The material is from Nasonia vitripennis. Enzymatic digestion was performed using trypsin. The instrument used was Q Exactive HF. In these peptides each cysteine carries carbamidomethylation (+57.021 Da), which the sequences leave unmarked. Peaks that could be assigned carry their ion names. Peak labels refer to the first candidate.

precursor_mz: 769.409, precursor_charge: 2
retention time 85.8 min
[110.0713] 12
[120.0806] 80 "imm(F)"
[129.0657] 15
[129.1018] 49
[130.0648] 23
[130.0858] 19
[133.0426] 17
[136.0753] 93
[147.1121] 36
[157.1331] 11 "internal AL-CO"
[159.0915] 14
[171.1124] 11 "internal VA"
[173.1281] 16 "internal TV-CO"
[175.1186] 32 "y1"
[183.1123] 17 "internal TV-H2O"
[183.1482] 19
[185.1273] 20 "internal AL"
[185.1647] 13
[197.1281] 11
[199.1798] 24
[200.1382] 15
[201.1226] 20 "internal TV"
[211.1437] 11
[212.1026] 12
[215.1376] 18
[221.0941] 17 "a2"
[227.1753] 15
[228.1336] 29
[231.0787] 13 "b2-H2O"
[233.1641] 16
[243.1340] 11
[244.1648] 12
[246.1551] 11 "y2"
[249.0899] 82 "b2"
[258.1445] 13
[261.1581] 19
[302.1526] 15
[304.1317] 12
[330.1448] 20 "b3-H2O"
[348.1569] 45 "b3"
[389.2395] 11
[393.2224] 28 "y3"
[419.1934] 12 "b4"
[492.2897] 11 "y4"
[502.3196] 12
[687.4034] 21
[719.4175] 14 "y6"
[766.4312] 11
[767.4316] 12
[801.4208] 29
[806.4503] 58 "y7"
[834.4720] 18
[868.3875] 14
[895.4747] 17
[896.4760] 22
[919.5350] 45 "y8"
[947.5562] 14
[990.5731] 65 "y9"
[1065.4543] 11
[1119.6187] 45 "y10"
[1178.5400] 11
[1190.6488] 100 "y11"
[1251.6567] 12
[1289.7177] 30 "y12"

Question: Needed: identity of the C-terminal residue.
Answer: That is arginine (R).

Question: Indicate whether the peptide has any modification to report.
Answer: Yes. The peptide carries the following: oxidation on M1.

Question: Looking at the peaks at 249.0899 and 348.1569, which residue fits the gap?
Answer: The gap is 99.0670, which matches valine (V), residue mass 99.0684.

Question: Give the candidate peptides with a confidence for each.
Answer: M[+15.9949]TVAEALSNLVFAR
P(correct): 0.99
Probable second peptide in the scan: INFDASGYIAGANIETYLLEK, charge 3, m/z 768.06; its peaks: y1 (147.1121) | b2 (228.1336) | y3 (389.2395) | y4 (502.3196) | y6 (766.4312) | y7 (895.4747)